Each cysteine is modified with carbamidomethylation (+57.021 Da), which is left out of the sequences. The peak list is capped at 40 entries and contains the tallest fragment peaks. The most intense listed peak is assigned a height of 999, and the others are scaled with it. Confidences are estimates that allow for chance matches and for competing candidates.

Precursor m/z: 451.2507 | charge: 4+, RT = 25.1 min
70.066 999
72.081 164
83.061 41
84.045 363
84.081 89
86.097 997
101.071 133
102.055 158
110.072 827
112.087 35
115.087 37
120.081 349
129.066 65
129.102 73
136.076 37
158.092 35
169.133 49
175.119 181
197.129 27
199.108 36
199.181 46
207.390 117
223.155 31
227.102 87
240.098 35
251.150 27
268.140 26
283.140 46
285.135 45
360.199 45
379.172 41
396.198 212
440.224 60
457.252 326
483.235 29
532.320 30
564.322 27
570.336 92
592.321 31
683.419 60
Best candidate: QQRPVPEFHLLPGQR
ID confidence: 0.90
Alternative assignments: none
Mods: none; Molecular formula: C81H128N26O21; Monoisotopic mass: 1800.9747 Da; Intensity explained: 89%; Cleavages seen: 5 of 14; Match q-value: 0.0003; Protein match: Tyrosine-protein kinase Lyn (Lyn, P25911); Precursor neutral mass: 1800.974 Da; Residues the ladder does not order: Q1-H9, G13-Q14
Assignments:
| m/z | ion |
|---|---|
| 70.066 | Imm-P |
| 72.081 | Imm-V |
| 84.045 | Imm-E-H2O |
| 86.097 | Imm-L/I |
| 101.071 | a1 |
| 102.055 | Imm-E |
| 110.072 | Imm-H |
| 112.087 | Imm-R-NH3 |
| 120.081 | Imm-F |
| 158.092 | y1-NH3 |
| 169.133 | internal-PV-CO |
| 175.119 | y1 |
| 197.129 | internal-PV |
| 199.108 | internal-PE-CO |
| 223.155 | internal-HL-CO |
| 227.102 | internal-PE |
| 240.098 | b2-NH3 |
| 251.150 | internal-HL |
| 283.140 | internal-PGQ |
| 285.135 | internal-FH |
| 360.199 | y3 |
| 396.198 | b3-NH3 |
| 440.224 | y4-NH3 |
| 457.252 | y4 |
| 570.336 | y5 |
| 592.321 | b5-NH3 |
| 683.419 | y6 |

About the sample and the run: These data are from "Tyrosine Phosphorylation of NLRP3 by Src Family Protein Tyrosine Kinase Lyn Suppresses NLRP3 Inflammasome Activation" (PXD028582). This one is from Mus musculus. The proteins had been digested by trypsin. Instrument | Q Exactive HF.